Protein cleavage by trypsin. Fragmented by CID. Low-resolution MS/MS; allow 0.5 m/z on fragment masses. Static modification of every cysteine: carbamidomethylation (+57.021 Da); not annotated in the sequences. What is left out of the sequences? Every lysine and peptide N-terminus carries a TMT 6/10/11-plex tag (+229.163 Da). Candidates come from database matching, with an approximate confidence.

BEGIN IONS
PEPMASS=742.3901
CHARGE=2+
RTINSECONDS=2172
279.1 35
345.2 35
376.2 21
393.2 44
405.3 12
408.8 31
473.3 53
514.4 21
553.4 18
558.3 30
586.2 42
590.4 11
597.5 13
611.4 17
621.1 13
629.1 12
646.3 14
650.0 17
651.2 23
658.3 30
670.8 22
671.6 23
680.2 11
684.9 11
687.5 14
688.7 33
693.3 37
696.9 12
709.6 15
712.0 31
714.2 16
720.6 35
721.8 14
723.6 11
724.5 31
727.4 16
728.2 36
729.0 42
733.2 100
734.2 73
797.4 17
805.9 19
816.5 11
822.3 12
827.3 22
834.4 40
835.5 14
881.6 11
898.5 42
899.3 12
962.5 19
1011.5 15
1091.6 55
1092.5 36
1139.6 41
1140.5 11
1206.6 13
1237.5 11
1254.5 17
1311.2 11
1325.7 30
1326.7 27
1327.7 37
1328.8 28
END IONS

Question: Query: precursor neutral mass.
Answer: First m/z − 1.00728, then × 2: 1482.766 Da.

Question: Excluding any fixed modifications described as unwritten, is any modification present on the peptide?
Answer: None to report.

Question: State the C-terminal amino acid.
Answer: The residue is arginine (R).

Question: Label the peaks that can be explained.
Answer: 393.2 = y3; 797.4 = y6; 898.5 = y7; 1011.5 = y8; 1139.6 = y10; 345.2 = b1; 473.3 = b3; 586.2 = b4; 687.5 = b5; 834.4 = b6; 962.5 = b7; 1091.6 = b8; 376.2 = y3-17; 816.5 = b6-18; 558.3 = a4; 733.2 = precursor-18^2; 835.5 = b6 13C; 899.3 = y7 13C; 1092.5 = b8 13C; 1140.5 = y10 13C

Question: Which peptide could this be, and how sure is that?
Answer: DGAITFQEFAR [near certain, 99%]

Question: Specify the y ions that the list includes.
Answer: y3, y6, y7, y8 and y10.

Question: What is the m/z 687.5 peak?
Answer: Ion: b5. m/z: 687.5. Corresponds to the first 5 residues (DGAIT), charge 1+.

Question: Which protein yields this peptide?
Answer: Ras and EF-hand domain-containing protein (RASEF, Q8IZ41), residues 59 to 69.

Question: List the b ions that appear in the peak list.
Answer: b1, b3, b4, b5, b6, b7 and b8.